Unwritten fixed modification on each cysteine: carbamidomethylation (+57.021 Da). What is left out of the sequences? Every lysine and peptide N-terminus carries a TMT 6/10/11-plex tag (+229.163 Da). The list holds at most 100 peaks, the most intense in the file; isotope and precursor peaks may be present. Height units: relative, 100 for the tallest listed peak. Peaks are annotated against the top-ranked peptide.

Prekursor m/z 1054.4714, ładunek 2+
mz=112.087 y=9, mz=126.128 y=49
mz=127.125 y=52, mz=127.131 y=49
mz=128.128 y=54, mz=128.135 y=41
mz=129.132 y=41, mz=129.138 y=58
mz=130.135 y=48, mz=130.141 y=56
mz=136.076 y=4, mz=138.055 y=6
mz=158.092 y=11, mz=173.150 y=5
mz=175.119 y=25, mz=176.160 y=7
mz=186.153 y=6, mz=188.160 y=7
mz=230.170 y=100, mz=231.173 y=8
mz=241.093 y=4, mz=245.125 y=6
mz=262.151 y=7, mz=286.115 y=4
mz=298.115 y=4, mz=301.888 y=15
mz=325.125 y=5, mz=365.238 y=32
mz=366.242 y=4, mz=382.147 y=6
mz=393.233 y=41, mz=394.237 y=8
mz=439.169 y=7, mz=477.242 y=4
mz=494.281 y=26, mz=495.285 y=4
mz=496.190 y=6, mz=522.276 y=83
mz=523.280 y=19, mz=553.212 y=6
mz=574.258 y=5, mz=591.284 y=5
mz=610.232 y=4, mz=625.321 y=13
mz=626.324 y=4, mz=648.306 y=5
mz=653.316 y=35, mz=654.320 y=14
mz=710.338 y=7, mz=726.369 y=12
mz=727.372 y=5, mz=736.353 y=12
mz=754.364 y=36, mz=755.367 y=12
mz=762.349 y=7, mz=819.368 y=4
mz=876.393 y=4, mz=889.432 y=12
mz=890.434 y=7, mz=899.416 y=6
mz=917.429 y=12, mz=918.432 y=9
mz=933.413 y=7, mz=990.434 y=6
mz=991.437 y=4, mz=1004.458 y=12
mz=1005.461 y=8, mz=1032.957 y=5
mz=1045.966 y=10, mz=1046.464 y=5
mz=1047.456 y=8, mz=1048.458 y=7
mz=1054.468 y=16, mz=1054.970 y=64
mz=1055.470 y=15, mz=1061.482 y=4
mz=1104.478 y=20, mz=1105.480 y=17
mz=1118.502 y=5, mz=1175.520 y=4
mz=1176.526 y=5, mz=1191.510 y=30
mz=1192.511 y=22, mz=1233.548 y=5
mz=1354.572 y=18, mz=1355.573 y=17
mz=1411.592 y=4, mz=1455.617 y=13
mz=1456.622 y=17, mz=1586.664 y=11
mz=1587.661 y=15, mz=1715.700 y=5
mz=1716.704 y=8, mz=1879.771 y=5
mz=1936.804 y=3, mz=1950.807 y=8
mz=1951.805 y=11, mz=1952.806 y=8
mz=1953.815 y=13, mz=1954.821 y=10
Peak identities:
- imm. R-NH3, 112.087
- reporter ion, 126.128
- reporter ion, 127.125
- reporter ion, 127.131
- reporter ion, 128.128
- reporter ion, 128.135
- reporter ion, 129.132
- reporter ion, 129.138
- reporter ion, 130.135
- reporter ion, 130.141
- imm. Y, 136.076
- y1-NH3, 158.092
- y1, 175.119
- intact tag, 230.170
- intact tag iso1, 231.173
- y2-NH3, 245.125
- y2, 262.151
- a1, 365.238
- a1 iso1, 366.242
- b1, 393.233
- b1 iso1, 394.237
- y5, 477.242
- a2, 494.281
- a2 iso1, 495.285
- b2, 522.276
- b2 iso1, 523.280
- y7-NH3, 574.258
- y7, 591.284
- a3, 625.321
- a3 iso1, 626.324
- y8, 648.306
- b3, 653.316
- b3 iso1, 654.320
- a4, 726.369
- a4 iso1, 727.372
- b4-H2O, 736.353
- b4, 754.364
- b4 iso1, 755.367
- y10, 762.349
- y11, 819.368
- y12, 876.393
- a5, 889.432
- a5 iso1, 890.434
- b5-H2O, 899.416
- b5, 917.429
- b5 iso1, 918.432
- y13, 933.413
- y14, 990.434
- y14 iso1, 991.437
- b6, 1004.458
- b6 iso1, 1005.461
- y15, 1047.456
- y15 iso1, 1048.458
- parent²⁺, 1054.468
- b7, 1061.482
- y16, 1104.478
- y16 iso1, 1105.480
- b8, 1118.502
- b9, 1175.520
- b9 iso1, 1176.526
- y17, 1191.510
- y17 iso1, 1192.511
- y18, 1354.572
- y18 iso1, 1355.573
- y19, 1455.617
- y19 iso1, 1456.622
- y20, 1586.664
- y20 iso1, 1587.661
- y21, 1715.700
- y21 iso1, 1716.704
Possible peptides: {"YEMTYSGGGGGGGGGGGGGTSR": "very strong"}
PTMs: only the fixed ones; Calculated monoisotopic mass: 2106.9228 Da; Share of listed intensity explained: 83%; Protein match: Desmoplakin (Dsp, E9Q557)

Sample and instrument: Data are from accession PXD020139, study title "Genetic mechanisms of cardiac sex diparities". organism=Mus musculus. Sample conditions: material: heart; mixed conditions: sexes and strains or genotypes in one TMT set; fraction: 3. Proteins were digested with trypsin. The fragmentation method was HCD, and the measurements were made on Q Exactive HF.